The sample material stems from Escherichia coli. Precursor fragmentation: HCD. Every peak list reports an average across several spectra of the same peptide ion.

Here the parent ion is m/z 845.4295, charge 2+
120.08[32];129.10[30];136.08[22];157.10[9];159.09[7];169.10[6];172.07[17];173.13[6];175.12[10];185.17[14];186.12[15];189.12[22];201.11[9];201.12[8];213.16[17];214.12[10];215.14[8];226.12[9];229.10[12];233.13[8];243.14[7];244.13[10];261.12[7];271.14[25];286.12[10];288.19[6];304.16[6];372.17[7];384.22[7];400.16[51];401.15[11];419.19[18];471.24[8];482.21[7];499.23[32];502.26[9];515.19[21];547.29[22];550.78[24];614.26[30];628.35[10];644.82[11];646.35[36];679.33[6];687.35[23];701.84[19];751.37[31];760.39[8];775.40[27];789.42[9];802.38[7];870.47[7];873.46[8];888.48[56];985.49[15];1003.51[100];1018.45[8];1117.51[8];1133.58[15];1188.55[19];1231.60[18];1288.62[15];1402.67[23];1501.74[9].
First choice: VGFDKVEIDPMGNVLG
How sure: 0.99
Lower-ranked matches: n/a
Modifications: none | Monoisotopic mass: 1688.8444 Da | Protein match: Uncharacterized protein YgeY (ygeY, P65807) | Location: 52-67 | Taxon: Escherichia coli
Explained peaks: 120.08 is immonium F | 129.10 is a2 | 157.10 is b2 | 172.07 is int GN | 185.17 is int VL-CO | 186.12 is int NV-CO | 189.12 is y2 | 201.11 is int PM-CO | 213.16 is int VL | 214.12 is int NV | 215.14 is int EI-CO | 229.10 is int PM | 243.14 is int EI | 244.13 is int DK | 271.14 is int GNV | 286.12 is int PMG | 288.19 is y3 | 304.16 is b3 | 384.22 is y4-H2O | 400.16 is int PMGN | 401.15 is int DPMG | 419.19 is b4 | 499.23 is int PMGNV | 502.26 is b9²⁺ | 547.29 is b5 | 550.78 is b10²⁺ | 644.82 is b12²⁺ | 646.35 is b6 | 687.35 is y7 | 701.84 is b13²⁺ | 751.37 is b14²⁺ | 775.40 is b7 | 802.38 is y8 | 870.47 is b8-H2O | 888.48 is b8 | 985.49 is b9-H2O | 1003.51 is b9 | 1231.60 is b11 | 1288.62 is b12 | 1402.67 is b13 | 1501.74 is b14